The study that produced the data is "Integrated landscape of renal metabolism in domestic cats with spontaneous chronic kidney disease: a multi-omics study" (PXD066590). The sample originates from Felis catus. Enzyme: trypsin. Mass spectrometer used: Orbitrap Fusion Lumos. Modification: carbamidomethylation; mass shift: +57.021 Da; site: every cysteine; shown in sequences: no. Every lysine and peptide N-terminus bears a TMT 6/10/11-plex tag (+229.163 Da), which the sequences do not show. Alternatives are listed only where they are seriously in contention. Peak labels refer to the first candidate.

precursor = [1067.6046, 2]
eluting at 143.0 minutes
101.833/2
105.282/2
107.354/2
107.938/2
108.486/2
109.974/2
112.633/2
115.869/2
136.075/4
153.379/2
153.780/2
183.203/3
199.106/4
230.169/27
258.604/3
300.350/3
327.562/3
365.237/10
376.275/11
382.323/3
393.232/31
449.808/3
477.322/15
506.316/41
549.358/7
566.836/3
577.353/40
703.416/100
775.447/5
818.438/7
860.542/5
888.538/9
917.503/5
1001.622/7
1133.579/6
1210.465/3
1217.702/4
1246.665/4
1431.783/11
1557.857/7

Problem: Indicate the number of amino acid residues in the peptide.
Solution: Its length is 15 residues.

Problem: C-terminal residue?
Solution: Lysine, i.e. K.

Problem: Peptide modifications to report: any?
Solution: No, nothing to report.

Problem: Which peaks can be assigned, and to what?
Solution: {"y1 +K": 376.28, "y2 +T": 477.32, "y4 +PE": 703.42, "y5 +D": 818.44, "y6 +V": 917.50, "y8 +TD": 1133.58, "y9 +L": 1246.67, "y12 +PTI": 1557.86, "b1 +Y": 393.23, "b2 +I": 506.32, "b3 +A": 577.35, "b5 +PT": 775.45, "b6 +I": 888.54, "b7 +L": 1001.62, "b9 +TD": 1217.70, "b11 +VD": 1431.78, "a1": 365.24, "a3": 549.36, "a6": 860.54, "internal PT": 199.11, "Imm-Y": 136.08, "intact tag": 230.17}

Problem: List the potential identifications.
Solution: YIAPTILTDVDPETK
Chance of being right: 99%

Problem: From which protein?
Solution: Aldehyde dehydrogenase (ALDH3A2, A0ABI7XY13), residues 312 to 326.